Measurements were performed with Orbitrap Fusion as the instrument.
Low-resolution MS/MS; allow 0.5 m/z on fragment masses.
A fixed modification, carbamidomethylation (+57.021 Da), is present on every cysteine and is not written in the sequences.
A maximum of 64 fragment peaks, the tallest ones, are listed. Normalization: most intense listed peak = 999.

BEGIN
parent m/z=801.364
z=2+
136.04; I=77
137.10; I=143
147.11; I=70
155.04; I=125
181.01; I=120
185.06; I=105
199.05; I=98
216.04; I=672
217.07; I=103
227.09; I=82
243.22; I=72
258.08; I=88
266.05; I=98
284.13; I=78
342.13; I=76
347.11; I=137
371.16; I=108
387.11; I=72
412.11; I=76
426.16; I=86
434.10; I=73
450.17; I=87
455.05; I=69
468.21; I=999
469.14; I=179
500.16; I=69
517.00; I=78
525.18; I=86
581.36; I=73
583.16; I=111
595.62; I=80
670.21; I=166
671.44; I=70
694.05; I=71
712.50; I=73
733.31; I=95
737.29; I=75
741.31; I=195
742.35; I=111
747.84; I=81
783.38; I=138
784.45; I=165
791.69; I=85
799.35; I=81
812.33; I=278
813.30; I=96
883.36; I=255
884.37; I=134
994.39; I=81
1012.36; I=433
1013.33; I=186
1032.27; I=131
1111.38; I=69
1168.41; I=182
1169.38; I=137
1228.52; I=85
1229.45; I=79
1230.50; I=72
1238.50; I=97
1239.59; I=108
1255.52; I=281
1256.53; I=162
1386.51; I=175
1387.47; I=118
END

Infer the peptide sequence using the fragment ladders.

Converting the precursor at m/z 801.364 (2+) to neutral mass gives 1600.713 Da.

Beginning at water plus a proton (19.018), read the y ions from the C-terminus:
y 155.04: +136.02 = a gap, not read here
y 284.13: +129.09 = E
y 371.16: +87.03 = S
y 468.21: +97.05 = P
y 583.16: +114.95 = D
y 670.21: +87.05 = S
y 741.31: +71.10 = A
y 812.33: +71.02 = A
y 883.36: +71.03 = A
y 1012.36: +129.00 = E
y 1111.38: +99.02 = V
y 1168.41: +57.03 = G
y 1255.52: +87.11 = S
y 1386.51: +130.99 = M
From the final y ion to the whole peptide (MH+): 215.21 = a gap (could be K/Q + S, or N + T, in either order)

With a proton (1.007) as the starting point, the b ladder from the N-terminus reads:
b2 216.04: +215.03 = a gap (could be K/Q + S, or N + T, in either order)
b3 347.11: +131.07 = M
b4 434.10: +86.99 = S

Reading, N- to C-terminus: <gap 215.03>MSGVEAAASDPSE<gap 136.02> (unresolved stretches are given as masses).

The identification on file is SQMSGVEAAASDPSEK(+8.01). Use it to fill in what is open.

215.03 = SQ (calculated 215.091)
136.02 = K(+8.01) (calculated 136.109)
The peptide's calculated mass is 1600.713 Da.

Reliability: 0.99
Fragment annotation: 155.04 -> y(1)+, 284.13 -> y(2)+, 371.16 -> y(3)+, 468.21 -> y(4)+, 583.16 -> y(5)+, 670.21 -> y(6)+, 741.31 -> y(7)+, 812.33 -> y(8)+, 883.36 -> y(9)+, 1012.36 -> y(10)+, 1111.38 -> y(11)+, 1168.41 -> y(12)+, 1255.52 -> y(13)+, 1386.51 -> y(14)+, 694.05 -> y(14)++, 216.04 -> b(2)+, 347.11 -> b(3)+, 434.10 -> b(4)+, 137.10 -> y(1)-H2O+, 266.05 -> y(2)-H2O+, 450.17 -> y(4)-H2O+, 994.39 -> y(10)-H2O+, 1238.50 -> y(13)-NH3+, 199.05 -> b(2)-NH3+, 469.14 -> y(4)+ isotope, 742.35 -> y(7)+ isotope, 813.30 -> y(8)+ isotope, 884.37 -> y(9)+ isotope, 1013.33 -> y(10)+ isotope, 1169.38 -> y(12)+ isotope, 1256.53 -> y(13)+ isotope, 1387.47 -> y(14)+ isotope